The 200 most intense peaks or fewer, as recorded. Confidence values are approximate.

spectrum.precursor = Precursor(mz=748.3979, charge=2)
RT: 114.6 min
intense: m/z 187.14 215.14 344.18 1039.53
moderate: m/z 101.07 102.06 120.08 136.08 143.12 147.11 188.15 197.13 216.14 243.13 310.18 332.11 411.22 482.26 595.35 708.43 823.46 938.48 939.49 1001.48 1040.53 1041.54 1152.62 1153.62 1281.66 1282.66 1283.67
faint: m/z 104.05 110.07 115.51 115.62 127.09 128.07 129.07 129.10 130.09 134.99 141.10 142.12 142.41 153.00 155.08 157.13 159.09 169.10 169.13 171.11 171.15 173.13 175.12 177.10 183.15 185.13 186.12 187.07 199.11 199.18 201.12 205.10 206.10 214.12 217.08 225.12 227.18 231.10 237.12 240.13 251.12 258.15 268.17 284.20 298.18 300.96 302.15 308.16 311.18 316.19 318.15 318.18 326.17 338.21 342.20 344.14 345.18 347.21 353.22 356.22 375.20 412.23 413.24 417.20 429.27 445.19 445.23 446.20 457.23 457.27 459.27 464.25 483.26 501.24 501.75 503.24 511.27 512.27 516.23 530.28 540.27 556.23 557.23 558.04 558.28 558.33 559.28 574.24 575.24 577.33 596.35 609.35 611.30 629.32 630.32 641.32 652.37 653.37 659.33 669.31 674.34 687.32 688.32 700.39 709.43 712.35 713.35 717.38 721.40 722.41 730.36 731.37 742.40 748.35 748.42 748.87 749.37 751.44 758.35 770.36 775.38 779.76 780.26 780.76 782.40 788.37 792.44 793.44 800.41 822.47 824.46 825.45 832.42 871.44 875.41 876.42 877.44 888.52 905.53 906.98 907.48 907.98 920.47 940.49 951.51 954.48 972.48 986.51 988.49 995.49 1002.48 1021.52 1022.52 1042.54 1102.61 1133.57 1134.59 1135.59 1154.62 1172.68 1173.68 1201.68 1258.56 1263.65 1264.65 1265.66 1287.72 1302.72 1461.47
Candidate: TLEITN(+0.98)DILATYK
Probability: 0.99
Modifications: deamidation on N6
Molecular formula: C67H110N14O24
Cleavages seen: 11 of 12
Order taken from the database: T1-L2
Fragment matches:
| m/z | ion |
|---|---|
| 102.06 | Imm-E |
| 129.10 | y(1)-H2O |
| 130.09 | y(1)-NH3 |
| 136.08 | Imm-Y |
| 147.11 | y(1) |
| 157.13 | internal LA-CO |
| 185.13 | internal LA |
| 187.14 | a(2) |
| 188.15 | a(2) 13C |
| 197.13 | b(2)-H2O |
| 199.18 | internal IL-CO |
| 215.14 | b(2) |
| 216.14 | b(2) 13C |
| 217.08 | internal TN(+0.98) |
| 225.12 | internal LE-H2O |
| 227.18 | internal IL |
| 243.13 | internal LE |
| 310.18 | y(2) |
| 311.18 | y(2) 13C |
| 316.19 | a(3) |
| 326.17 | b(3)-H2O |
| 332.11 | internal TN(+0.98)D |
| 338.21 | internal LEI-H2O |
| 342.20 | internal DIL |
| 344.18 | b(3) |
| 345.18 | b(3) 13C |
| 356.22 | internal LEI |
| 411.22 | y(3) |
| 412.23 | y(3) 13C |
| 413.24 | internal DILA |
| 429.27 | a(4) |
| 445.19 | internal ITN(+0.98)D |
| 446.20 | internal ITN(+0.98)D 13C |
| 457.23 | internal N(+0.98)DIL |
| 457.27 | b(4) |
| 464.25 | y(4)-H2O |
| 482.26 | y(4) |
| 483.26 | y(4) 13C |
| 577.33 | y(5)-H2O |
| 595.35 | y(5) |
| 596.35 | y(5) 13C |
| 708.43 | y(6) |
| 709.43 | y(6) 13C |
| 770.36 | b(7)-H2O |
| 788.37 | b(7) |
| 823.46 | y(7) |
| 824.46 | y(7) 13C |
| 920.47 | y(8)-H2O |
| 938.48 | y(8) |
| 939.49 | y(8) 13C |
| 940.49 | y(8) 13C2 |
| 1021.52 | y(9)-H2O |
| 1022.52 | y(9)-H2O 13C |
| 1039.53 | y(9) |
| 1040.53 | y(9) 13C |
| 1041.54 | y(9) 13C2 |
| 1042.54 | y(9) 13C3 |
| 1152.62 | y(10) |
| 1153.62 | y(10) 13C |
| 1154.62 | y(10) 13C2 |
| 1263.65 | y(11)-H2O |
| 1264.65 | y(11)-H2O 13C |
| 1265.66 | y(11)-H2O 13C2 |
| 1281.66 | y(11) |
| 1282.66 | y(11) 13C |
| 1283.67 | y(11) 13C2 |

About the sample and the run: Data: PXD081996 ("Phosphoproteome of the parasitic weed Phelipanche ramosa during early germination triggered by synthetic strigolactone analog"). Digestion protease: trypsin. Instrument used: Orbitrap Exploris 240. Fragmentation used: HCD.